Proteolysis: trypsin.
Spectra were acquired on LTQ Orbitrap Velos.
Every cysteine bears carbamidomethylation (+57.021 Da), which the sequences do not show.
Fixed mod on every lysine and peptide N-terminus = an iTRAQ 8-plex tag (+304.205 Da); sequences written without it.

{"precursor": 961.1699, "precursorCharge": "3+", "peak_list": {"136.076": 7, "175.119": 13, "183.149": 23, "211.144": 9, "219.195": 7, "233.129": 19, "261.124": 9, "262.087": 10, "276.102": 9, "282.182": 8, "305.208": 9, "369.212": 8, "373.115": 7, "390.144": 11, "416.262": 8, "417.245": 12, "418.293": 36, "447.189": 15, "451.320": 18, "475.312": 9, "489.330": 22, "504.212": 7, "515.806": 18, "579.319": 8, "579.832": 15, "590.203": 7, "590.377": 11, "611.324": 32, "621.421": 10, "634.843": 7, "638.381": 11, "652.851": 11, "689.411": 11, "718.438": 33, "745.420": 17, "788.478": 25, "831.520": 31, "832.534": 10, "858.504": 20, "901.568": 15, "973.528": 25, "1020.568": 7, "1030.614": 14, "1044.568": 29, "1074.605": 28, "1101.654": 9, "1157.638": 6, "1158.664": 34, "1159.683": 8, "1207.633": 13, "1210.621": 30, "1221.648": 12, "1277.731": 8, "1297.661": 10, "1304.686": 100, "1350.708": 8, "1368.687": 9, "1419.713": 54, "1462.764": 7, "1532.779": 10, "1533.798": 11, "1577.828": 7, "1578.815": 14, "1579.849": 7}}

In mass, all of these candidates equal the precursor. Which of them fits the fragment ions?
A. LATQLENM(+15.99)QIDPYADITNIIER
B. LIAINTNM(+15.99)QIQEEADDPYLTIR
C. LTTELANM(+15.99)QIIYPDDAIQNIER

Result: A, LATQLENM(+15.99)QIDPYADITNIIER. Ion matches (b and y): 20 for A, 2 for B and 3 for C.

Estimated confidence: near certain
Interpreted peaks: 136.076 imm Y, 175.119 y1, 233.129 internal PY-CO, 261.124 internal PY, 262.087 internal NM(+15.99), 276.102 internal M(+15.99)Q, 390.144 internal NM(+15.99)Q, 417.245 y3, 418.293 b1, 447.189 internal DPYA, 489.330 b2, 504.212 internal LENM(+15.99), 590.377 b3, 652.851 y11 2+, 718.438 b4, 745.420 y6, 831.520 b5, 858.504 y7, 973.528 y8, 1044.568 y9, 1074.605 b7, 1157.638 b8-CH4SO, 1207.633 y10, 1221.648 b8, 1304.686 y11, 1419.713 y12, 1462.764 b10, 1532.779 y13, 1577.828 b11